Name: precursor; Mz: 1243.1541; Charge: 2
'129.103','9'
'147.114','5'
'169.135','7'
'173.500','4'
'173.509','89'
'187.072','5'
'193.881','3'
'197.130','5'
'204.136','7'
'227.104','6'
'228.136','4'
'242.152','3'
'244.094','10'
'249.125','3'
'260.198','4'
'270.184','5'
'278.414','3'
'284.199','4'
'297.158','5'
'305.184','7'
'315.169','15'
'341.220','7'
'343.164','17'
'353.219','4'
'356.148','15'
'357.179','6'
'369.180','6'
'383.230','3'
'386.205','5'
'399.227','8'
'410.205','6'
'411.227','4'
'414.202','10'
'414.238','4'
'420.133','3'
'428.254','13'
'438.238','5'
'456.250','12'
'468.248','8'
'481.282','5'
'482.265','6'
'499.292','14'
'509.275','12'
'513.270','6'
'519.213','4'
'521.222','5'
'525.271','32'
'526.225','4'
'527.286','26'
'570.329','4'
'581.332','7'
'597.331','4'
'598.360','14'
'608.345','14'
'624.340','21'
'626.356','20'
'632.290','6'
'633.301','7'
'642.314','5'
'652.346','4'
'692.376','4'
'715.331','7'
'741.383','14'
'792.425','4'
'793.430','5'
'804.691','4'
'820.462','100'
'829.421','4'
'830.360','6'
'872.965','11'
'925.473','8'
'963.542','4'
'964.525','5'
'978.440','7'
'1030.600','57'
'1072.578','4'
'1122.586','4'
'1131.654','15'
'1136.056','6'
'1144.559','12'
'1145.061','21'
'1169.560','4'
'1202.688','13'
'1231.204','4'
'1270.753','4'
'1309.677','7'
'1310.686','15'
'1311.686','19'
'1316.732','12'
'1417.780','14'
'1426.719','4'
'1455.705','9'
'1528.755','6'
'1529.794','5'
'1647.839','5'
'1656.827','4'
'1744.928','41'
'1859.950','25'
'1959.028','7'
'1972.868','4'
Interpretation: GEGVLAVDPTETNATPIPVVGYTGK (0.99)
Molecular formula: C110H177N27O38
Cleavages seen: 19 of 24
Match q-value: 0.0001
Taxon: Saccharomyces cerevisiae
Precursor neutral mass: 2484.294 Da
Stretches of unproven order: G1-E2, P9-E11, P16-I17, P18-V19
Fragment ions: 129.103 [y1-H2O], 147.114 [y1], 169.135 [internal-PV-CO], 187.072 [b2], 197.130 [internal-PV], 204.136 [y2], 244.094 [b3], 270.184 [internal-GVL], 284.199 [internal-VLA], 305.184 [y3], 315.169 [a4], 341.220 [internal-GVLA], 343.164 [b4], 353.219 [internal-PVVG], 383.230 [internal-ATPI], 399.227 [internal-EGVL], 428.254 [a5], 438.238 [b5-H2O], 456.250 [b5], 468.248 [y4], 499.292 [a6], 509.275 [b6-H2O], 525.271 [y5], 527.286 [b6], 598.360 [a7], 608.345 [b7-H2O], 624.340 [y6], 626.356 [b7], 741.383 [b8], 820.462 [y8], 872.965 [y17 2+], 1030.600 [y10], 1131.654 [y11], 1202.688 [y12], 1316.732 [y13], 1417.780 [y14], 1455.705 [b15], 1529.794 [y15-NH3], 1744.928 [y17], 1859.950 [y18], 1959.028 [y19]

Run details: organism=Saccharomyces cerevisiae. Experimental condition: method: nano C18 LC, Orbitrap Fusion DDA, label-free. Digestion: trypsin. Fragmentation was carried out by HCD.